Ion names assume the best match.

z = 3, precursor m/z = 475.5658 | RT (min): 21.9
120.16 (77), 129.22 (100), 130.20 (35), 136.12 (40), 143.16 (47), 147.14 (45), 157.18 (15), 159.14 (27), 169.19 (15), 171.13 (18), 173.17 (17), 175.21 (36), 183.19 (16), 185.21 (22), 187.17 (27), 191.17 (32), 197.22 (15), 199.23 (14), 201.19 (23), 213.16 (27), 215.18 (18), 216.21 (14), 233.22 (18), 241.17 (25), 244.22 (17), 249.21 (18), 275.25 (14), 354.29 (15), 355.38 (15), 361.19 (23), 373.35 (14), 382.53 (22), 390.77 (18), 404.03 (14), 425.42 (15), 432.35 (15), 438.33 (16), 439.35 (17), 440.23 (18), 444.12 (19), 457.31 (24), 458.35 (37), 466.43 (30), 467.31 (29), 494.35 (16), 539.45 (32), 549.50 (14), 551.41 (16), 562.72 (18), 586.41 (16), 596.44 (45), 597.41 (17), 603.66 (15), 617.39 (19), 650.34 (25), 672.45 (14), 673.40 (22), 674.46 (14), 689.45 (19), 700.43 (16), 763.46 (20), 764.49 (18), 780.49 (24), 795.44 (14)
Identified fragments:
175.21 y1
432.35 y3
617.39 y5
439.35 y7²⁺
539.45 y9²⁺
440.23 b8²⁺
191.17 a2
120.16 imm F
Top candidate: AFEAELM(ox)ANKER - 98%
Modifications: oxidation on M7
Theoretical neutral mass: 1423.6766 Da
Explained intensity: 16%
Bonds covered: 6 of 11
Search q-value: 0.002
Observed mass: 1423.676 Da
Order not shown by the fragments: A1-E3, A4-E5, L6-M7, K10-E11

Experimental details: The sample was sourced from Exaiptasia diaphana. Sample details: material: host tissue fraction (symbionts removed). Proteolysis: trypsin. Which instrument and fragmentation? Orbitrap Fusion Lumos and HCD. Fragment tolerance: 0.5 m/z.